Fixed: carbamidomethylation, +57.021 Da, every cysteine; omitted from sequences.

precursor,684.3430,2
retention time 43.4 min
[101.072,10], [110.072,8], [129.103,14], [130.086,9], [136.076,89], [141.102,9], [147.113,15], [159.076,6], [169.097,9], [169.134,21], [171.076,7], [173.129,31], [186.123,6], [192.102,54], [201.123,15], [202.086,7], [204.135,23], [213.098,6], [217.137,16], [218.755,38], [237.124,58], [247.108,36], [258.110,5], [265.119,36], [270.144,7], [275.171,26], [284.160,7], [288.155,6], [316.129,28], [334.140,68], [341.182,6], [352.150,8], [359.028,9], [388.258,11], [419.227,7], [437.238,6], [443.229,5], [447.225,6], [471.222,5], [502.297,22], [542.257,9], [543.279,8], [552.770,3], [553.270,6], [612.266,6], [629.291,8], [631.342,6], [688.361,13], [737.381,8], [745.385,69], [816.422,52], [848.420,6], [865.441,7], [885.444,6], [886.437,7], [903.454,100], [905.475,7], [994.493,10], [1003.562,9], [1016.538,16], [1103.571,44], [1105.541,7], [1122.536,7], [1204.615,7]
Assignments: y1-H2O 129.103, y1-NH3 130.086, Imm-Y 136.076, y1 147.113, int(SA) 159.076, int(SL-CO) 173.129, y2-H2O 186.123, int(SL) 201.123, y2 204.135, a2 237.124, b2-H2O 247.108, b2 265.119, int(SLS-H2O) 270.144, y3 275.171, int(SLS) 288.155, b3-H2O 334.140, b3 352.150, y4 388.258, y10-H2O 2+ 443.229, b4-H2O 447.225, y5 502.297, y12-H2O 2+ 543.279, y6 631.342, y7 688.361, y8 745.385, y9 816.422, y10-H2O 885.444, y10 903.454, y11 1016.538, y12 1103.571, y13 1204.615
Best match: YTSLSAGGENLAGK
Match confidence: 0.99
Modifications: none; Chemical formula: C58H94N16O22; Calculated mass: 1366.6729 Da; Mass error: -1.0 ppm; Backbone bonds with an ion: 13 of 13; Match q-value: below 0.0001; Organism: Drosophila melanogaster

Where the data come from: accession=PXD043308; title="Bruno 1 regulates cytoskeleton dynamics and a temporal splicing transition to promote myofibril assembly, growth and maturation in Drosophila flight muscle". Origin (species): Drosophila melanogaster. Sample details: material: flight muscle. The enzyme used for digestion was trypsin. MS/MS on Q Exactive HF, fragmentation by HCD.